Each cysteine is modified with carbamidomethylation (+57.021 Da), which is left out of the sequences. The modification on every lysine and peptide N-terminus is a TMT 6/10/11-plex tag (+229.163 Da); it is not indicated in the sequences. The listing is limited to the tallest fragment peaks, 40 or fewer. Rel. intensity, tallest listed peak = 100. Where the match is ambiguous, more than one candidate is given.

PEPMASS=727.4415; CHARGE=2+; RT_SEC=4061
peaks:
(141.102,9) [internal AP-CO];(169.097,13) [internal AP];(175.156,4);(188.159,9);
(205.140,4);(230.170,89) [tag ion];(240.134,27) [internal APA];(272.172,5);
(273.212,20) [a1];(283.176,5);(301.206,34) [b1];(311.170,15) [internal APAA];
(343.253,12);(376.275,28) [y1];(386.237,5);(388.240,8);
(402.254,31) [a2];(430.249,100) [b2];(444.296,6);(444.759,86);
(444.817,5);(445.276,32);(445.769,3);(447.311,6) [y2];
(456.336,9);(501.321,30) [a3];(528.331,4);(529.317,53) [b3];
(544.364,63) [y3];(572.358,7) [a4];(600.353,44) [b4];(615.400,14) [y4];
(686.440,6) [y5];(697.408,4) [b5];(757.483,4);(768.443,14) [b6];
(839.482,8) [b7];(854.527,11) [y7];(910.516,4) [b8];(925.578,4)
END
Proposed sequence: AEVAPAAAPAK 99%
PTMs: only the fixed ones | Matched intensity: 75% | Bond coverage: 10 of 10 | Protein's organism: Sparus aurata | Observed mass: 1452.868 Da | Order not shown by the fragments: none

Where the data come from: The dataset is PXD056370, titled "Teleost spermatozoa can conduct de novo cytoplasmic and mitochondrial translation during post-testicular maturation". Species: Sparus aurata. The sample was digested using trypsin. Fragmentation was done with HCD.